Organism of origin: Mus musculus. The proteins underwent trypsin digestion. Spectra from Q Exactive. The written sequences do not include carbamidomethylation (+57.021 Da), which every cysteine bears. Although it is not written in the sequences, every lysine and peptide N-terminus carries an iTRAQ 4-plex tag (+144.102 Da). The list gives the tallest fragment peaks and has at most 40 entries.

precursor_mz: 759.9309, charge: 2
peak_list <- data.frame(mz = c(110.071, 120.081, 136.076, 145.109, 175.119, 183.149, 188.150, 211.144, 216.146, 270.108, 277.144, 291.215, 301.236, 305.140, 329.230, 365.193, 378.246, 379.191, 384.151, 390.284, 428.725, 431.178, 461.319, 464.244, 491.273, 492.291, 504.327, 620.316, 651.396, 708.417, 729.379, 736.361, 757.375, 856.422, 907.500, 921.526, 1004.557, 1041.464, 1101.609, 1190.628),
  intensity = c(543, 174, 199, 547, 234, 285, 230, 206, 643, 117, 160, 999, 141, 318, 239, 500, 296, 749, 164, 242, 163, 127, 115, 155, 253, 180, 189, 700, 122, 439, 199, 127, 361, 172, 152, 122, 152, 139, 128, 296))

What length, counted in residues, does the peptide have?
12 residues long.

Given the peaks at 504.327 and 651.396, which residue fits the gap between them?
The residue mass of phenylalanine (F) is 147.068, which matches the gap of 147.069.

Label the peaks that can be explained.
- 291.215: y1+
- 390.284: y2+
- 504.327: y3+
- 651.396: y4+
- 708.417: y5+
- 921.526: y7+
- 1190.628: y10+
- 216.146: b1+
- 329.230: b2+
- 188.150: a1+
- 301.236: a2+
- 270.108: internal PGD
- 384.151: internal PGDN
- 120.081: F immonium
- 145.109: tag ion

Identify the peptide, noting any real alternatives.
ALPGDNVGFNVK (prob. 99%)

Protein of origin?
Elongation factor 1-alpha 1 (Eef1a1, P10126), residues 302 to 313; the same sequence is also encoded elsewhere (other genes: 1).